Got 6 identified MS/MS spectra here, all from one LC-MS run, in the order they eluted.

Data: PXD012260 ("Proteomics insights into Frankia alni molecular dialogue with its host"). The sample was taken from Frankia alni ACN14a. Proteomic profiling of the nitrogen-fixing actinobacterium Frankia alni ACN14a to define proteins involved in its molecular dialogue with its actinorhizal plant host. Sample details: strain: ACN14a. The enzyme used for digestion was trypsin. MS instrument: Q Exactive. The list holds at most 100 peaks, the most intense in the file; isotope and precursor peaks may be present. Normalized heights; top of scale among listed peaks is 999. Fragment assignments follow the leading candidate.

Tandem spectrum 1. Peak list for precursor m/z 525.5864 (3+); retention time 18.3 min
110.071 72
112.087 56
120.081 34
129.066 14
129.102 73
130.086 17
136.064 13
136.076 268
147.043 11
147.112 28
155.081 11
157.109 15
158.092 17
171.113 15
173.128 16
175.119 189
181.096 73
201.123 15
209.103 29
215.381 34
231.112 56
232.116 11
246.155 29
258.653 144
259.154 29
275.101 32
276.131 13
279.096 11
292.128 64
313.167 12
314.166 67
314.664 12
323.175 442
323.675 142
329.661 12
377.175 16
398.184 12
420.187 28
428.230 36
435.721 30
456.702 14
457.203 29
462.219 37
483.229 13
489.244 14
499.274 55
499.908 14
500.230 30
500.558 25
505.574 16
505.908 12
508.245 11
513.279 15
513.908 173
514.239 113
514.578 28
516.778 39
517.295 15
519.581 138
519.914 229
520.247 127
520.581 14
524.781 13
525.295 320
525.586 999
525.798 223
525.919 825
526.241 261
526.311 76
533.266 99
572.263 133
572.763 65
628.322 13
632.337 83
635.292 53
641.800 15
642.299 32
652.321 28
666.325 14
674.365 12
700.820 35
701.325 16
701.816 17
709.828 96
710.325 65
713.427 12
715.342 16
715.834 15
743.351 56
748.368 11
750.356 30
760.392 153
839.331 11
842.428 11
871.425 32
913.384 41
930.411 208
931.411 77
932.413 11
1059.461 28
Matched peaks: 175.119 (y_1 +R); 258.653 (y_4++ +ANR); 323.175 (y_5++ +E); 462.219 (y_7++ +YD); 572.263 (y_9++ +GY); 276.131 (b_2 +QF); 652.321 (b_5 +RGY); 930.411 (b_7 +YD); 1059.461 (b_8 +E); 700.820 (b_11++ +ANR); 157.109 (y_1-H2O); 158.092 (y_1-NH3); 428.230 (y_3-NH3); 499.274 (y_4-NH3); 628.322 (y_5-NH3); 314.166 (y_5-H2O++); 314.664 (y_5-NH3++); 743.351 (y_6-NH3); 641.800 (y_10-NH3++); 715.342 (y_11-NH3++); 635.292 (b_5-NH3); 913.384 (b_7-NH3); 456.702 (b_7-H2O++); 457.203 (b_7-NH3++); 519.581 (parent-H2O+++); 519.914 (parent-NH3+++); 525.586 (parent+++); 279.096 (YD internal); 112.087 (immonium R-NH3); 120.081 (immonium F); 136.076 (immonium Y); 259.154 (y_4++ isotope); 323.675 (y_5++ isotope); 520.247 (parent-NH3+++ isotope); 520.581 (parent-NH3+++ 2nd isotope); 525.919 (parent+++ isotope); 572.763 (y_9++ isotope); 701.325 (b_11++ isotope); 931.411 (b_7 isotope); 932.413 (b_7 2nd isotope)
Candidate sequences:
#1 QFRGYYDEANRR (secure, 99%)
Monoisotopic mass: 1573.7386 Da
Protein's organism: Frankia alni

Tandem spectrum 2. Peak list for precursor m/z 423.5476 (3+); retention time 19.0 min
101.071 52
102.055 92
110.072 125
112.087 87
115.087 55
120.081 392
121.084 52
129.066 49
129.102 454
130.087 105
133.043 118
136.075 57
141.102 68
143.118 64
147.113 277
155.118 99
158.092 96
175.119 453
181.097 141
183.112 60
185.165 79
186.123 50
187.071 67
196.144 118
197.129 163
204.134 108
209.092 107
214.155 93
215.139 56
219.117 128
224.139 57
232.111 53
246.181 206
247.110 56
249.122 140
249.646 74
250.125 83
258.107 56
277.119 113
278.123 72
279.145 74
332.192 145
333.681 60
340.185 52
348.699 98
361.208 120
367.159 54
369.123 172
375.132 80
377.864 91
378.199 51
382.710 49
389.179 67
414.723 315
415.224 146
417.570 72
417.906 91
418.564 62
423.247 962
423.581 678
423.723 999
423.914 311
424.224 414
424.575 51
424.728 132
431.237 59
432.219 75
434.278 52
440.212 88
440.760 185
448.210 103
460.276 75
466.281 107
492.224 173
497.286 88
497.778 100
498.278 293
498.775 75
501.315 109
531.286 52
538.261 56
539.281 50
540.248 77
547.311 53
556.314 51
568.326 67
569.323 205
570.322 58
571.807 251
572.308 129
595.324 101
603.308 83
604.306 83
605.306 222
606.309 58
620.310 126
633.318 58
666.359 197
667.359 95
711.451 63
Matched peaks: 147.113 (y_1 +K); 466.281 (y_3 +YR); 595.324 (y_4 +E); 666.359 (y_5 +A); 333.681 (y_5++); 247.110 (b_2 +M(ox)V); 129.102 (y_1-H2O); 130.087 (y_1-NH3); 183.112 (b_2-CH4SO); 440.212 (b_5-CH4SO); 539.281 (b_6-CH4SO); 219.117 (a_2); 102.055 (immonium E); 112.087 (immonium R-NH3); 136.075 (immonium Y); 667.359 (y_5 isotope)
Candidate sequences:
#1 M(ox)VGEAVAEYRK (probable, 90%)
Monoisotopic mass: 1267.6231 Da
Protein's organism: Frankia alni

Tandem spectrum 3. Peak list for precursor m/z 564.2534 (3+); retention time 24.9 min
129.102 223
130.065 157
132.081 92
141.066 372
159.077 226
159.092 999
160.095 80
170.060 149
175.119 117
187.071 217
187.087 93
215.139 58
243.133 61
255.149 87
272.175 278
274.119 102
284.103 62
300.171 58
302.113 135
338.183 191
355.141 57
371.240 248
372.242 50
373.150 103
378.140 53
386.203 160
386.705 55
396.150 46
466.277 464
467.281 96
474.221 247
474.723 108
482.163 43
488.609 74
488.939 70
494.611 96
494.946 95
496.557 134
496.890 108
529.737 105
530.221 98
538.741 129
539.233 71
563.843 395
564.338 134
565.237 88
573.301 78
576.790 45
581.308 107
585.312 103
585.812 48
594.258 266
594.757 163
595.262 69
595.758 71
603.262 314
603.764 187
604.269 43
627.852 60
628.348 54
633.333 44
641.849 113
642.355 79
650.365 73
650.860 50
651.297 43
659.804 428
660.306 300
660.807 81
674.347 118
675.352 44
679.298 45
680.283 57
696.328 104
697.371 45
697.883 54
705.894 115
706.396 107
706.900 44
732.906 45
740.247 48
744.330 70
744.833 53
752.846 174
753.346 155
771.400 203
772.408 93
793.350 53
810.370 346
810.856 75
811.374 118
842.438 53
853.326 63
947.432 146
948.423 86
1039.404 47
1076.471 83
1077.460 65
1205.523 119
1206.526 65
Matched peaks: 466.277 (y_3 +YRK); 581.308 (y_4 +D); 696.328 (y_5 +D); 810.370 (y_6 +N); 947.432 (y_7 +H); 474.221 (y_7++); 1076.471 (y_8 +E); 538.741 (y_8++); 1205.523 (y_9 +E); 603.262 (y_9++); 659.804 (y_10++ +I); 752.846 (y_11++ +W); 187.071 (b_2 +AD); 373.150 (b_3 +W); 129.102 (y_1-H2O); 679.298 (y_5-NH3); 793.350 (y_6-NH3); 529.737 (y_8-H2O++); 594.258 (y_9-H2O++); 651.297 (y_10-NH3++); 355.141 (b_3-H2O); 159.077 (a_2); 215.139 (IE-CO internal); 243.133 (IE internal); 272.175 (WI-CO internal); 274.119 (DW-CO internal); 300.171 (WI internal); 302.113 (DW internal); 378.140 (EEH-H2O internal); 396.150 (EEH internal); 482.163 (HNDD internal); 159.092 (immonium W); 160.095 (immonium W isotope); 467.281 (y_3 isotope); 474.723 (y_7++ isotope); 594.757 (y_9-H2O++ isotope); 595.262 (y_9-H2O++ 2nd isotope); 603.764 (y_9++ isotope); 604.269 (y_9++ 2nd isotope); 660.306 (y_10++ isotope); 660.807 (y_10++ 2nd isotope); 753.346 (y_11++ isotope); 811.374 (y_6 isotope); 1206.526 (y_9 isotope)
Candidate sequences:
#1 ADWIEEHNDDYRK (secure, 99%)
Monoisotopic mass: 1689.7383 Da
Protein's organism: Frankia alni

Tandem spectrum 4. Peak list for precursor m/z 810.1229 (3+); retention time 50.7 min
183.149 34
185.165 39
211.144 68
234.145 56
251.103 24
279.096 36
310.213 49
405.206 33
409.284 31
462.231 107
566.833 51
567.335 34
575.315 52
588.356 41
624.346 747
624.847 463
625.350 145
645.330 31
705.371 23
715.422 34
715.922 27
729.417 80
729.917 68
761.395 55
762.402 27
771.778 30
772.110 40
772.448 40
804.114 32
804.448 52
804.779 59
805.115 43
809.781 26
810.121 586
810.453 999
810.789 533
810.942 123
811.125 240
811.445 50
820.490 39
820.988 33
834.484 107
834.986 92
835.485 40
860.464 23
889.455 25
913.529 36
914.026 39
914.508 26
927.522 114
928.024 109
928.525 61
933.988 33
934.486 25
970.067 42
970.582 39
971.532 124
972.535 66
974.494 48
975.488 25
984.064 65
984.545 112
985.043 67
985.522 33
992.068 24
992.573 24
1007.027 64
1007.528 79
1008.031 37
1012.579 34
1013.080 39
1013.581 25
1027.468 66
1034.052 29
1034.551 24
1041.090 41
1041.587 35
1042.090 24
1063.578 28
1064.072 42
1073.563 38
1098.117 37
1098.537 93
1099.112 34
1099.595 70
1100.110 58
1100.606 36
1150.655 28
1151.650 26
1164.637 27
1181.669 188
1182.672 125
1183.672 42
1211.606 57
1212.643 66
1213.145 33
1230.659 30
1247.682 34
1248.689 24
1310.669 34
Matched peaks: 234.145 (y_2 +SK); 405.206 (y_4 +GN); 462.231 (y_5 +G); 575.315 (y_6 +I); 761.395 (y_7 +W); 971.532 (y_9 +PI); 1181.669 (y_11 +PI); 771.778 (y_21+++); 566.833 (b_10++); 1247.682 (b_11 +D); 624.346 (b_11++); 729.417 (b_13++ +PI); 834.484 (b_15++ +PI); 927.522 (b_16++ +W); 984.064 (b_17++ +I); 1012.579 (b_18++ +G); 1041.090 (b_19++ +G); 1098.117 (b_20++ +N); 1164.637 (y_11-NH3); 1230.659 (b_11-NH3); 804.114 (parent-H2O+++); 804.448 (parent-NH3+++); 810.121 (parent+++); 183.149 (PI-CO internal); 211.144 (PI internal); 567.335 (b_10++ isotope); 624.847 (b_11++ isotope); 625.350 (b_11++ 2nd isotope); 729.917 (b_13++ isotope); 762.402 (y_7 isotope); 772.110 (y_21+++ isotope); 772.448 (y_21+++ 2nd isotope); 804.779 (parent-NH3+++ isotope); 805.115 (parent-NH3+++ 2nd isotope); 810.453 (parent+++ isotope); 810.789 (parent+++ 2nd isotope); 811.125 (parent+++ 3rd isotope); 834.986 (b_15++ isotope); 835.485 (b_15++ 2nd isotope); 928.024 (b_16++ isotope); 928.525 (b_16++ 2nd isotope); 972.535 (y_9 isotope); 1013.080 (b_18++ isotope); 1013.581 (b_18++ 2nd isotope); 1041.587 (b_19++ isotope); 1042.090 (b_19++ 2nd isotope); 1182.672 (y_11 isotope); 1183.672 (y_11 2nd isotope); 1248.689 (b_11 isotope)
Candidate sequences:
#1 DVIARPRPVQDPIPIWIGGNSK (secure, 99%)
Monoisotopic mass: 2427.3387 Da
Protein's organism: Frankia alni

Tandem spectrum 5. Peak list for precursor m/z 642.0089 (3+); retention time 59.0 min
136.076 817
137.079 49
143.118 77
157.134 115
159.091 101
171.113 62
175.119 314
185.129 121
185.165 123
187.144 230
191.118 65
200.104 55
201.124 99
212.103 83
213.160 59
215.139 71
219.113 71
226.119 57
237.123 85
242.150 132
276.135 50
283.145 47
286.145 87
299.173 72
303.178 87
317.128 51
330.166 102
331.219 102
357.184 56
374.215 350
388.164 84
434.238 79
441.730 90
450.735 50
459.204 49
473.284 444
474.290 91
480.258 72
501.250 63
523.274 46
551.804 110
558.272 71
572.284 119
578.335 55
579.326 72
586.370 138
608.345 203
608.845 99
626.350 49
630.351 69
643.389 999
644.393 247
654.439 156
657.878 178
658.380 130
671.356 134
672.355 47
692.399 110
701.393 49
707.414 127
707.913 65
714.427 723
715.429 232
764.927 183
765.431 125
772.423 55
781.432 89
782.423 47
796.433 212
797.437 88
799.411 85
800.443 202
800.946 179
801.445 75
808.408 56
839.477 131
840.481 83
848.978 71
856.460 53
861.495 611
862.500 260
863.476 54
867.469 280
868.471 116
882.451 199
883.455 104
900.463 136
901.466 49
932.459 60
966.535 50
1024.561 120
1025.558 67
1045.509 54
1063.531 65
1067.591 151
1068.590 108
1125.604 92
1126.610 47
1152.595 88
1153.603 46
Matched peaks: 175.119 (y_1 +R); 303.178 (y_2 +Q); 374.215 (y_3 +A); 473.284 (y_4 +V); 586.370 (y_5 +L); 714.427 (y_7 +AG); 861.495 (y_8 +F); 1024.561 (y_9 +Y); 1125.604 (y_10 +T); 185.129 (b_2 +LA); 242.150 (b_3 +G); 501.250 (b_5 +MQ); 572.284 (b_6 +A); 671.356 (b_7 +V); 799.411 (b_8 +Q); 900.463 (b_9 +T); 1063.531 (b_10 +Y); 882.451 (b_9-H2O); 1045.509 (b_10-H2O); 157.134 (a_2); 143.118 (AV-CO internal); 171.113 (AV internal); 185.165 (LV-CO internal); 191.118 (FA-CO internal); 200.104 (QA internal); 213.160 (LV internal); 219.113 (FA internal); 276.135 (FAG internal); 299.173 (QAV internal); 317.128 (GMQ internal); 388.164 (AGMQ internal); 136.076 (immonium Y); 137.079 (immonium Y isotope); 474.290 (y_4 isotope); 672.355 (b_7 isotope); 715.429 (y_7 isotope); 862.500 (y_8 isotope); 883.455 (b_9-H2O isotope); 901.466 (b_9 isotope); 1025.558 (y_9 isotope); 1126.610 (y_10 isotope)
Candidate sequences:
#1 LAGMQAVQTYFAGLVAQR (secure, 99%)
Monoisotopic mass: 1923.0037 Da
Protein's organism: Frankia alni
Likely also present: TIDIFLVGTFR, charge 2, m/z 641.36; its peaks: 215.139 (b_2); 330.166 (b_3); 480.258 (y_4); 579.326 (y_5); 839.477 (y_7); 1067.591 (y_9)

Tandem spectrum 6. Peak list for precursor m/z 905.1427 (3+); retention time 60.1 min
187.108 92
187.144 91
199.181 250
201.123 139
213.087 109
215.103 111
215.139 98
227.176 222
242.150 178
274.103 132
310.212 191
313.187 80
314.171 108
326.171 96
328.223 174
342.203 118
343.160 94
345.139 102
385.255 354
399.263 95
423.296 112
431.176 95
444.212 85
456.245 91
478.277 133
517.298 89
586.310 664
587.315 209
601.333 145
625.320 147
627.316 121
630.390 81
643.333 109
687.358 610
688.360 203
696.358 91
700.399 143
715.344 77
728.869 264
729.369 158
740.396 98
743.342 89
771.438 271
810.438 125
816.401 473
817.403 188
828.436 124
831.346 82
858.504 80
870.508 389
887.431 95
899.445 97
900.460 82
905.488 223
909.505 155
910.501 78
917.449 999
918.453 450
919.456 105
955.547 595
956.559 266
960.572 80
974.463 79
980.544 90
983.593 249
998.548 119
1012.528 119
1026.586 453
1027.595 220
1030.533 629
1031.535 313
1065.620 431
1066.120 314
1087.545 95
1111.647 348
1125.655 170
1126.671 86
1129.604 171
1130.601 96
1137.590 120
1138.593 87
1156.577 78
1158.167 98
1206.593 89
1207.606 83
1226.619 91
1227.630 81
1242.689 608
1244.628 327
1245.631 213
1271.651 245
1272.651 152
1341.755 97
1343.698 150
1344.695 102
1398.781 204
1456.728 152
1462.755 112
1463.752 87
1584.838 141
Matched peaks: 586.310 (y_5); 687.358 (y_6 +T); 816.401 (y_7 +E); 917.449 (y_8 +T); 1030.533 (y_9 +L); 1129.604 (y_10 +V); 1244.628 (y_11 +D); 1343.698 (y_12 +V); 227.176 (b_2 +LI); 328.223 (b_3 +T); 998.548 (b_11); 1271.651 (b_14 +SAD); 899.445 (y_8-H2O); 1012.528 (y_9-H2O); 1226.619 (y_11-H2O); 310.212 (b_3-H2O); 423.296 (b_4-H2O); 810.438 (b_9-H2O); 909.505 (b_10-H2O); 980.544 (b_11-H2O); 199.181 (a_2); 242.150 (IAG internal); 274.103 (SAD internal); 314.171 (DVV internal); 345.139 (ASAD internal); 399.263 (ITIA internal); 587.315 (y_5 isotope); 688.360 (y_6 isotope); 817.403 (y_7 isotope); 910.501 (b_10-H2O isotope); 918.453 (y_8 isotope); 919.456 (y_8 2nd isotope); 1031.535 (y_9 isotope); 1130.601 (y_10 isotope); 1227.630 (y_11-H2O isotope); 1245.631 (y_11 isotope); 1272.651 (b_14 isotope); 1344.695 (y_12 isotope)
Candidate sequences:
#1 LITIAGDGSVASADVVDVLTETPAGWR (secure, 99%)
Monoisotopic mass: 2712.3970 Da
Protein's organism: Frankia alni